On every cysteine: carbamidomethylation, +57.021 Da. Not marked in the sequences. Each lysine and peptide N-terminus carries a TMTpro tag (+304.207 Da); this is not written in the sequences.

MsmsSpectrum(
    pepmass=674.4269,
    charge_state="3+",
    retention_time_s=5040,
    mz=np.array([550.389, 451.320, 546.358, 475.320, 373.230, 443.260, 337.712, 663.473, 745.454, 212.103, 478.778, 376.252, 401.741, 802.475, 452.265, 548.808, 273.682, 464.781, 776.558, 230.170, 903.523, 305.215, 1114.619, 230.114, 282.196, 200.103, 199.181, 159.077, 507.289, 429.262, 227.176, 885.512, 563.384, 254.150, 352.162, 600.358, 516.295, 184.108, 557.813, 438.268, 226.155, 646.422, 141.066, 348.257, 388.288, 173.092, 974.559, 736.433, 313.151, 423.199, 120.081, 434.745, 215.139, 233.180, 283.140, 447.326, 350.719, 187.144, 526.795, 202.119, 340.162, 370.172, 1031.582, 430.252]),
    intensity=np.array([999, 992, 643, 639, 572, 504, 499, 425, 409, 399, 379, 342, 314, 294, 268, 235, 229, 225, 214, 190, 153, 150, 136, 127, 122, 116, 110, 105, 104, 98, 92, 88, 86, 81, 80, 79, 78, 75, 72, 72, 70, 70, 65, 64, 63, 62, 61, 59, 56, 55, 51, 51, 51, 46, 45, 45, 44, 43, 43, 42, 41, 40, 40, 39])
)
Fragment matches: 141.066 [internal GT-H2O]; 159.077 [internal GT]; 173.092 [internal TA]; 187.144 [internal TL-CO]; 199.181 [internal LL-CO]; 200.103 [internal AQ]; 212.103 [internal AGT-H2O]; 215.139 [internal TL]; 227.176 [internal LL]; 230.114 [internal AGT]; 305.215 [tag ion]; 348.257 [a1]; 376.252 [b1]; 447.326 [a2]; 451.320 [y1]; 475.320 [b2]; 546.358 [b3]; 550.389 [y2]; 663.473 [y3]; 745.454 [b5]; 776.558 [y4]; 802.475 [b6]; 885.512 [b7-H2O]; 903.523 [b7]; 974.559 [b8]; 1031.582 [b9]; 1114.619 [b10-H2O]
Proposed peptides:
1. AVAQAGTAGTLLIVK	firm
Modifications: only the fixed ones
Precursor mass error: +2.3 ppm
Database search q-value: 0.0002
Neutral mass: 2020.259 Da

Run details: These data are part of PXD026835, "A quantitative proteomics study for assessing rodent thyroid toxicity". Sample origin: Rattus norvegicus. The sample: strain: Wistar (RjHan:WI), male; material: liver; fraction: 1. Enzymatic digestion was performed using trypsin. MS2 spectra: HCD, acquired on Q Exactive HF.